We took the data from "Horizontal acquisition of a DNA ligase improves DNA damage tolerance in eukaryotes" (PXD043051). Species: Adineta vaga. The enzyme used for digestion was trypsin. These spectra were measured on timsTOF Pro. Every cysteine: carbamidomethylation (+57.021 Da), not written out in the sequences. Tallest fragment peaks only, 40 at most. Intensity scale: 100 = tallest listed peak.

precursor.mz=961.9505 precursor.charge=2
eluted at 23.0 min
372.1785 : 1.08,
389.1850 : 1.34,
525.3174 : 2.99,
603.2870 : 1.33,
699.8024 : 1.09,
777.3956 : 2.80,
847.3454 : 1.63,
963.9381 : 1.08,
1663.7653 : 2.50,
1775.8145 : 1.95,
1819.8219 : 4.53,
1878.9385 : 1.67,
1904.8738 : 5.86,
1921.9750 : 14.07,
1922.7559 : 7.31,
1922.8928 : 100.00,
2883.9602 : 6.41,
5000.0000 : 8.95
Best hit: KMEVDEDGEIHDLHQK
Confidence: 90%
Close rivals: nothing close
Modified residues: none
Elemental formula: C80H127N23O30S
Calculated monoisotopic mass: 1921.8840 Da
Mass error: +1.3 ppm
Bond coverage: 6 of 15
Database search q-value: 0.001
Measured neutral mass: 1921.886 Da
Order taken from the database: K1-M2, V4-D5, E6-D7, G8-I10, H11-D12, L13-K16
What each peak is: 389.1850 -> b3+, 525.3174 -> y4+, 603.2870 -> b5+, 699.8024 -> b12++, 777.3956 -> y6+, 847.3454 -> b7+, 1663.7653 -> y14+, 1922.8928 -> prec+